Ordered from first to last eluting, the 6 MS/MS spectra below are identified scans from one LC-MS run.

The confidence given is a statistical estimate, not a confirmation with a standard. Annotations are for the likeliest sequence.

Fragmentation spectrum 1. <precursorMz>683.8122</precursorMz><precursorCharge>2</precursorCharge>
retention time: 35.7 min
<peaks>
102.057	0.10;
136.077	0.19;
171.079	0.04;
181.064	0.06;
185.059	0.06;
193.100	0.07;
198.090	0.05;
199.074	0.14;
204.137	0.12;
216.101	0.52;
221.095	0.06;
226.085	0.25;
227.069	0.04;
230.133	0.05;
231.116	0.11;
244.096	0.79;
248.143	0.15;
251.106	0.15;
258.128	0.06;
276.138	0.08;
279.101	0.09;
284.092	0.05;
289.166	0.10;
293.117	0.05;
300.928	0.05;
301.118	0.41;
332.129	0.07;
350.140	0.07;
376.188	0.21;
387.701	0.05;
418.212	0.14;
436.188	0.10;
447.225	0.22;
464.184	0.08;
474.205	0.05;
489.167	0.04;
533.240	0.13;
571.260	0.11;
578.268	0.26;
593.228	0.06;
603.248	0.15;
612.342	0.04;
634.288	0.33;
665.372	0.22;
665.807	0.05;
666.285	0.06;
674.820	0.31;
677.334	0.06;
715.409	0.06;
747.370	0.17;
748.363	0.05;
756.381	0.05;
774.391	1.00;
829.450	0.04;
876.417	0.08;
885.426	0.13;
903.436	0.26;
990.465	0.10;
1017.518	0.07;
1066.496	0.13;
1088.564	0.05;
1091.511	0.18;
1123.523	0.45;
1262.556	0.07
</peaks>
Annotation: y2 = 204.137 | y4 = 376.188 | y5 = 447.225 | y6 = 578.268 | y7 = 677.334 | y8 = 774.391 | y8++ = 387.701 | y9 = 903.436 | y10 = 1066.496 | y11 = 1123.523 | b2 = 244.096 | b3 = 301.118 | b4 = 464.184 | b5 = 593.228 | y8-H2O = 756.381 | y9-H2O = 885.426 | b2-H2O = 226.085 | b2-NH3 = 227.069 | b3-NH3 = 284.092 | a2 = 216.101 | a4 = 436.188 | internal GY-CO = 193.100 | internal GY = 221.095 | internal YE = 293.117 | internal PVMAGD = 571.260 | imm(E) = 102.057 | imm(Y) = 136.077
Shortlist:
  NEGYEPVMAGDGK 0.99
Calculated monoisotopic mass: 1365.5871 Da
Bonds covered: 9 of 12
Species: Leuconostoc gelidum
Observed mass: 1365.610 Da
Probably mixed in: DYAGMNPDDIKK, 2+, precursor 683.83. Ions: b2 = 279.101 | b3 = 350.140 | y6 = 715.409 | y7 = 829.450 | y9 = 1017.518

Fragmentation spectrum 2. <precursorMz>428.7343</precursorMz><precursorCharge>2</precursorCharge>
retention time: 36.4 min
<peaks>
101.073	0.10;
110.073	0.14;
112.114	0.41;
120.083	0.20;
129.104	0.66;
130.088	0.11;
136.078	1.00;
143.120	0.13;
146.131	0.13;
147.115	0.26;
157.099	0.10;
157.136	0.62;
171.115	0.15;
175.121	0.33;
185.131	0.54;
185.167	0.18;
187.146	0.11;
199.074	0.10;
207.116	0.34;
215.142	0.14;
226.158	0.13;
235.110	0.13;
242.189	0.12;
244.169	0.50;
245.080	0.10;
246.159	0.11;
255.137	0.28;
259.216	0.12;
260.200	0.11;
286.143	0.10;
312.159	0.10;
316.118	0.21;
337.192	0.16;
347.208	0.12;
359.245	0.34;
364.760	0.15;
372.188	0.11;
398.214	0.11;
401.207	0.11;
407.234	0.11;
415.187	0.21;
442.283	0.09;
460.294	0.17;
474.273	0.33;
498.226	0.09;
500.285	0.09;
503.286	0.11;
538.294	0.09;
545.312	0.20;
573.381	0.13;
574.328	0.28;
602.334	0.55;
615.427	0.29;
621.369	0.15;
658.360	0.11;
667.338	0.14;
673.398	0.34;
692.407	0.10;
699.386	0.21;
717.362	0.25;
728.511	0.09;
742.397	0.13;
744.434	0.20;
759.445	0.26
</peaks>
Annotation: y1 = 175.121 | y2 = 246.159 | y3 = 359.245 | y4 = 474.273 | b5 = 498.226 | imm(Q) = 101.073
Shortlist:
  (pyro)-QAISDLAR 0.90
Calculated monoisotopic mass: 855.4450 Da
Bonds covered: 4 of 7
Observed mass: 855.454 Da

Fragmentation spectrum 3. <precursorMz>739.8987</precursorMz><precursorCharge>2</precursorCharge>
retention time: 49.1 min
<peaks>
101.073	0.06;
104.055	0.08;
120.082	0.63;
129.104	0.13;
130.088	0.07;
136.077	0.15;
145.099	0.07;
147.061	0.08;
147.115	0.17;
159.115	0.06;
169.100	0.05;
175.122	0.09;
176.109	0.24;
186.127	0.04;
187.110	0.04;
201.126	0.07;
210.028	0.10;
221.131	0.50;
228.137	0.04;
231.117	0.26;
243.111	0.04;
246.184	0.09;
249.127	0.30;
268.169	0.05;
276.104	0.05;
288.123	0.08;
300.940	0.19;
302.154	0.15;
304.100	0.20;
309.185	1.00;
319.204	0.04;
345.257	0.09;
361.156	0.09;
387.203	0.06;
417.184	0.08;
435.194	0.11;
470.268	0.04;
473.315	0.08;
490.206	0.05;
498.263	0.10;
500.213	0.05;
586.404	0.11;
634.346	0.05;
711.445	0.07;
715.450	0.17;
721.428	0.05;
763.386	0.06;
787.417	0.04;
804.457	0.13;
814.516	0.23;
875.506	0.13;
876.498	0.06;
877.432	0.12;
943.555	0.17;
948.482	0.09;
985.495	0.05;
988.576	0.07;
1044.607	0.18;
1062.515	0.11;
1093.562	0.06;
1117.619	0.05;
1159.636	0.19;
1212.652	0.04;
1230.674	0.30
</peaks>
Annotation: y1 = 147.115 | y2 = 246.184 | y3 = 345.257 | y4 = 473.315 | y5 = 586.404 | y6 = 715.450 | y7 = 814.516 | y8 = 943.555 | y9 = 1044.607 | y10 = 1159.636 | y11 = 1230.674 | b2 = 249.127 | b4 = 435.194 | y1-H2O = 129.104 | y1-NH3 = 130.088 | y11-H2O = 1212.652 | b2-H2O = 231.117 | b3-H2O = 302.154 | b4-H2O = 417.184 | a2 = 221.131 | internal QV = 228.137 | internal TAD = 288.123 | internal VELQ = 470.268 | imm(Q) = 101.073 | imm(F) = 120.082
Shortlist:
  FTADTEVELQVVK 0.99
Calculated monoisotopic mass: 1477.7664 Da
Bonds covered: 11 of 12
Species: Leuconostoc gelidum
Observed mass: 1477.783 Da

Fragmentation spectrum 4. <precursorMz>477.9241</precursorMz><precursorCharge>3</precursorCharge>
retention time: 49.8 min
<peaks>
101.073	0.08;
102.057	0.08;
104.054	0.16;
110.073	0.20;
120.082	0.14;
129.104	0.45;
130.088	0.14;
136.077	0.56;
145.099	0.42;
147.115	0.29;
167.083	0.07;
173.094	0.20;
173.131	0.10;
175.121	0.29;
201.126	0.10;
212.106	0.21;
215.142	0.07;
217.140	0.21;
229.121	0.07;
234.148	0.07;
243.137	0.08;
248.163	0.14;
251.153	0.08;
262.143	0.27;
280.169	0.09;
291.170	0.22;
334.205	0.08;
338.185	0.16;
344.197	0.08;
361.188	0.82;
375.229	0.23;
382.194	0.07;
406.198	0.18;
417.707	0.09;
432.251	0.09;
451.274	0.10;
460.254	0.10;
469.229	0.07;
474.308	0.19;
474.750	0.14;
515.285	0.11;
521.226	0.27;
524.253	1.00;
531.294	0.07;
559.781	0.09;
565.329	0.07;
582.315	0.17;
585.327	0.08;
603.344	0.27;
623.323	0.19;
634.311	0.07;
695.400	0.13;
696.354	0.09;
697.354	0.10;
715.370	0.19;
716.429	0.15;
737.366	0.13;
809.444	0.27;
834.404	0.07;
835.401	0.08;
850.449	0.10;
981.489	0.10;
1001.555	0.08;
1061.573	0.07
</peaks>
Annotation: y1 = 175.121 | y3 = 361.188 | y4 = 524.253 | y5 = 623.323 | y6 = 737.366 | y7 = 850.449 | y8 = 981.489 | y9++ = 559.781 | b2 = 201.126 | b4 = 451.274 | b5 = 582.315 | b6 = 695.400 | b7 = 809.444 | a2 = 173.131 | internal LH = 251.153 | internal SLH = 338.185 | internal LHM = 382.194 | internal SLHM = 469.229 | imm(E) = 102.057 | imm(M) = 104.054 | imm(H) = 110.073 | imm(Y) = 136.077
Shortlist:
  LSLHMLNVYGER 0.99
Calculated monoisotopic mass: 1430.7340 Da
Bonds covered: 9 of 11
Observed mass: 1430.750 Da
Probably mixed in: MIDLHSHLLPNIDDGSK, 4+, precursor 477.00. Ions: y1 = 147.115 | y2 = 234.148 | y3 = 291.170 | y4 = 406.198 | y5 = 521.226 | y6 = 634.311 | b7 = 834.404

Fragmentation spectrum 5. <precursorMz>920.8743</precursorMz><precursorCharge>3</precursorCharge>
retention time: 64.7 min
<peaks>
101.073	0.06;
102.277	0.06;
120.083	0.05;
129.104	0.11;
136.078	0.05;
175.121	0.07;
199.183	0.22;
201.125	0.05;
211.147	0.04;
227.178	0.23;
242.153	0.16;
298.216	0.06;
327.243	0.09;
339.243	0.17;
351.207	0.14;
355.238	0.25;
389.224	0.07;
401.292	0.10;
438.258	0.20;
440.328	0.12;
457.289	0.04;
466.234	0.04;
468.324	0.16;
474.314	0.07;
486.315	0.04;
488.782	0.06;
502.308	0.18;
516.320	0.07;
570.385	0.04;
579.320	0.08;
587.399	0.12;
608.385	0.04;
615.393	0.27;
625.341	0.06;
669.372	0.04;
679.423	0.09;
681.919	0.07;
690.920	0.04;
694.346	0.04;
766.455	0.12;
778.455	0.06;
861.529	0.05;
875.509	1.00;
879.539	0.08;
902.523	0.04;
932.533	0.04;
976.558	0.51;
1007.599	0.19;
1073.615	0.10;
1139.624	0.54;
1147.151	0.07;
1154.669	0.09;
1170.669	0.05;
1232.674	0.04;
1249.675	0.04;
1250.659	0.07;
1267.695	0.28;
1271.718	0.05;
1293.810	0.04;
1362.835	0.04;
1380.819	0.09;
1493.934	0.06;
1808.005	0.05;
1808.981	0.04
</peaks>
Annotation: y1 = 175.121 | y3 = 401.292 | y4 = 516.320 | y6 = 778.455 | y7 = 875.509 | y7++ = 438.258 | y8 = 976.558 | y8++ = 488.782 | y9 = 1139.624 | y10 = 1267.695 | y20++ = 1147.151 | b2 = 227.178 | b3 = 298.216 | b4 = 355.238 | b5 = 468.324 | b6 = 615.393 | b13 = 1293.810 | b14++ = 690.920 | b15 = 1493.934 | b20++ = 1073.615 | y10-H2O = 1249.675 | y10-NH3 = 1250.659 | y10-H2O++ = 625.341 | b14-H2O = 1362.835 | b14-H2O++ = 681.919 | a2 = 199.183 | a4 = 327.243 | a5 = 440.328 | a6 = 587.399 | internal SL = 201.125 | internal PL = 211.147 | internal LQ = 242.153 | internal PLK = 339.243 | internal AGLF = 389.224 | internal FPLK = 486.315 | internal PLKPTA = 608.385 | imm(Q) = 101.073 | imm(F) = 120.083 | imm(Y) = 136.078
Shortlist:
  ILAGLFPLKPTAASLQYTPYVDILR 0.99
Calculated monoisotopic mass: 2759.5626 Da
Bonds covered: 16 of 24
Observed mass: 2759.601 Da

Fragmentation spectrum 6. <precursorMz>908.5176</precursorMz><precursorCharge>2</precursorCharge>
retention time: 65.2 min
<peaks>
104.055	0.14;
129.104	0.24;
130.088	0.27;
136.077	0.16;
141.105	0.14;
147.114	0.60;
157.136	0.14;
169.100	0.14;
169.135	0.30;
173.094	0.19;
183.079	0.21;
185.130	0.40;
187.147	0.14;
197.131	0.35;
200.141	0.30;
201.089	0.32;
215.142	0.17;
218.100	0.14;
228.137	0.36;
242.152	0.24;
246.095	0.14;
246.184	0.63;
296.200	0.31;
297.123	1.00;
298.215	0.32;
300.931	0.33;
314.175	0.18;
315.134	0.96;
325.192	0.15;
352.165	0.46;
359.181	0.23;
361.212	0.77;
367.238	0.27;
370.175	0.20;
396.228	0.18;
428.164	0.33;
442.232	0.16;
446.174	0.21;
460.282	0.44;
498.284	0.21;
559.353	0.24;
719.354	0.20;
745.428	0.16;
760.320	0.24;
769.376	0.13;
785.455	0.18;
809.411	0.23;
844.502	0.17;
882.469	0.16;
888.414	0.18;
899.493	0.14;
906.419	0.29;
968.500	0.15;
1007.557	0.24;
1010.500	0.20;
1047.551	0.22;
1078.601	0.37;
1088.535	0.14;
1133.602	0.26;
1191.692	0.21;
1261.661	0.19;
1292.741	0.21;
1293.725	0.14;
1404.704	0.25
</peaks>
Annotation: y6 = 745.428 | y7 = 844.502 | y8 = 1007.557 | y9 = 1078.601 | y10 = 1191.692 | y11 = 1292.741 | b2 = 169.100 | b4 = 396.228 | a2 = 141.105 | imm(Y) = 136.077
Shortlist:
  APVQQTLAYVLDQTLR 0.90
Calculated monoisotopic mass: 1814.9890 Da
Bonds covered: 8 of 15
Observed mass: 1815.021 Da
Probably mixed in: AELQIQAEAMTAALVEK, 2+, precursor 908.48. Ions: y1 = 147.114 | b2 = 201.089 | b3 = 314.175 | b4 = 442.232 | y5 = 559.353 | y11 = 1133.602 | y12 = 1261.661

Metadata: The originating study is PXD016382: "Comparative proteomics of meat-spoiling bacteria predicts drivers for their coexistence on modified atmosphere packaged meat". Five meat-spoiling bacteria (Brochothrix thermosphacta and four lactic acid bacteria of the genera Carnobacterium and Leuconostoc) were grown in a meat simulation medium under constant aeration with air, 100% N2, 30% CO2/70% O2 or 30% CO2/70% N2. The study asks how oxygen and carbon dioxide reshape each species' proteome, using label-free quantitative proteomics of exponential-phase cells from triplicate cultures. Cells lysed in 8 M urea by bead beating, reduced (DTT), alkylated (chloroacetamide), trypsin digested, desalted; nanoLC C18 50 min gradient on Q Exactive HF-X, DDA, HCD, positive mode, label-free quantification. Protein cleavage by trypsin. Note that the data were acquired on Q Exactive HF-X with HCD fragmentation.